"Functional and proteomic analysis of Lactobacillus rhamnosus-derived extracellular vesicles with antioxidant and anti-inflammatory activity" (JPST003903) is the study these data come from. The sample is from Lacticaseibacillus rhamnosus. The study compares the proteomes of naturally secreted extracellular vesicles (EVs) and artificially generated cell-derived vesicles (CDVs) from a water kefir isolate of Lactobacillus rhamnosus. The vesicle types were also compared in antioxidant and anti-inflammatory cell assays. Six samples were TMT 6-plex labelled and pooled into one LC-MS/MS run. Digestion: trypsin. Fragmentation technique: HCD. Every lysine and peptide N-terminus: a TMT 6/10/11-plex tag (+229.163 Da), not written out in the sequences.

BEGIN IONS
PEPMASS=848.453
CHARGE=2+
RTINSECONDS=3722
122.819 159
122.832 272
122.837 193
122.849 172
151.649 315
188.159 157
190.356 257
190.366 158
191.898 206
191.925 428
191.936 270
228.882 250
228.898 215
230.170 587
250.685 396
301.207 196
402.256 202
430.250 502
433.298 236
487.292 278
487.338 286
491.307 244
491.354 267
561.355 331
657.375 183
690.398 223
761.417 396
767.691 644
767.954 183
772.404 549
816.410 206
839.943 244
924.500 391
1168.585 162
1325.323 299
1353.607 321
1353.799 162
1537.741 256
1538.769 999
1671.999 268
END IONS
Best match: AEVQDAYEQGK, 99%
Modifications: only the fixed ones; Calculated mass: 1694.8881 Da; Matched intensity: 30%; Residues the ladder does not order: V3-Q4, A6-Y7, G10-K11
Fragment ions: 230.17 (intact tag) | 301.21 (b1+) | 402.26 (a2+) | 430.25 (b2+) | 433.30 (y2+) | 561.36 (y3+) | 657.38 (b4+) | 690.40 (y4+) | 772.40 (b5+) | 839.94 (precursor-NH3++) | 924.50 (y6+)